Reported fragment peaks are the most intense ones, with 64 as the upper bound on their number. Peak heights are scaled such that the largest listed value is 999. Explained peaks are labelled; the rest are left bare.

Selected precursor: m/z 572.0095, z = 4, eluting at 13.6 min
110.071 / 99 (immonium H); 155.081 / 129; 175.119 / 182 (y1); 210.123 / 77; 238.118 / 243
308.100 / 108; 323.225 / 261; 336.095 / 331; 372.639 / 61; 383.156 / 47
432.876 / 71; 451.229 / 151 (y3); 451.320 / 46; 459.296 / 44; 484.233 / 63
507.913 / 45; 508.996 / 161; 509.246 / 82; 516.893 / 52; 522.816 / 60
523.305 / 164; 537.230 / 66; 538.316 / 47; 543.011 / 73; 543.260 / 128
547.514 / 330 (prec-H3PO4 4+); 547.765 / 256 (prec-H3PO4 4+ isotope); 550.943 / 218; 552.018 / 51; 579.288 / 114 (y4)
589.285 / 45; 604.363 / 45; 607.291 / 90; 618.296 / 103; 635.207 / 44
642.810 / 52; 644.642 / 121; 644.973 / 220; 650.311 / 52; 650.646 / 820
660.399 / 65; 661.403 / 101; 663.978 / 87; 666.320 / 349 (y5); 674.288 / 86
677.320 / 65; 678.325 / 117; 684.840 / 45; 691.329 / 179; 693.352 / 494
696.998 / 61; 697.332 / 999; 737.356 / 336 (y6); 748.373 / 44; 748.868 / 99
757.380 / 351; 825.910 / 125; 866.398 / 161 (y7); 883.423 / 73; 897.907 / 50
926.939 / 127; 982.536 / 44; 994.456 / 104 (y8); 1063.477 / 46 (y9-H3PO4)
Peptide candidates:
1. [TMTpro]-PGTPSDHQS[Phospho]QEASQFER, 35%
2. [TMTpro]-PGT[Phospho]PSDHQSQEASQFER, 30%
3. [TMTpro]-PGTPS[Phospho]DHQSQEASQFER, 30%
The fragments leave the site open.
Protein: GRB10-interacting GYF protein 2 (GIGYF2, Q6Y7W6)
Residues: 380-396
Taxon: Homo sapiens

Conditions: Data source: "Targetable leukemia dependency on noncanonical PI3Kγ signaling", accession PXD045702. Origin (species): Homo sapiens. Conditions of this sample: extract: phosphopeptide enrichment (Fe-NTA). Digest: trypsin. MS/MS on Orbitrap Fusion Lumos, fragmentation by HCD.